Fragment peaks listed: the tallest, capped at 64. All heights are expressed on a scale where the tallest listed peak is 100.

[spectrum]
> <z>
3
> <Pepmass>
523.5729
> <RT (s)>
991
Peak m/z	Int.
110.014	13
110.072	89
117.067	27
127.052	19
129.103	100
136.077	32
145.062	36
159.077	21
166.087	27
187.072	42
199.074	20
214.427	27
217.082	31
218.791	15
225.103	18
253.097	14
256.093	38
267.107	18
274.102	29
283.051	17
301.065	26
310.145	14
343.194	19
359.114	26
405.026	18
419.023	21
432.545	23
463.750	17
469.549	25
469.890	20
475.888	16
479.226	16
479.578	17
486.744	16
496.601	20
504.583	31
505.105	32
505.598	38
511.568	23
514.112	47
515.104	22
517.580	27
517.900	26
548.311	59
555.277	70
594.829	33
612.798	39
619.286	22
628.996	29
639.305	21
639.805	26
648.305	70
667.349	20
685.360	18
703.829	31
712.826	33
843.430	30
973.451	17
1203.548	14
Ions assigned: 110.072 [immonium H] | 117.067 [a2] | 127.052 [b2-H2O] | 145.062 [b2] | 256.093 [b3-H2O] | 274.102 [b3] | 343.194 [y6^2+] | 486.744 [y9^2+] | 517.900 [precursor-NH3^3+] | 548.311 [y5] | 555.277 [y10^2+] | 612.798 [y11^2+] | 639.305 [y12-H2O^2+] | 639.805 [y12-NH3^2+] | 648.305 [y12^2+] | 703.829 [y13-H2O^2+] | 712.826 [y13^2+] | 843.430 [y8]
Best candidate: GSEADHEGTHSTKRG
P(correct): 99%
Also possible: none found
Modified residues: none | Elemental formula: C61H97N23O26 | Share of listed intensity explained: 40% | Bonds covered: 8 of 14 | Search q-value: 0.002 | Source protein: Fibrinogen alpha chain (FGA, P02671) | Residues: 608-622

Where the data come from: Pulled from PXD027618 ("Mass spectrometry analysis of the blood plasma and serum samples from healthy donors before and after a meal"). The sample is from Homo sapiens. Healthy donors gave serum before a meal and 3, 5, 7 and 9 h after a meal to follow how microbiota-derived (non-human) peptides in the bloodstream change over time after food intake. Serum peptidomes were searched against a combined human and human-microbiota protein database. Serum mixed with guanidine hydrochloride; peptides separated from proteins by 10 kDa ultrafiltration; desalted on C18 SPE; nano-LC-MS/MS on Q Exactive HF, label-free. Sample conditions: material: blood serum; clinical group: healthy; extract: endogenous peptides (below 10 kDa ultrafiltrate, C18 desalted). The peptides under study were measured in the absence of a protease digestion step. Source instrument: Q Exactive HF.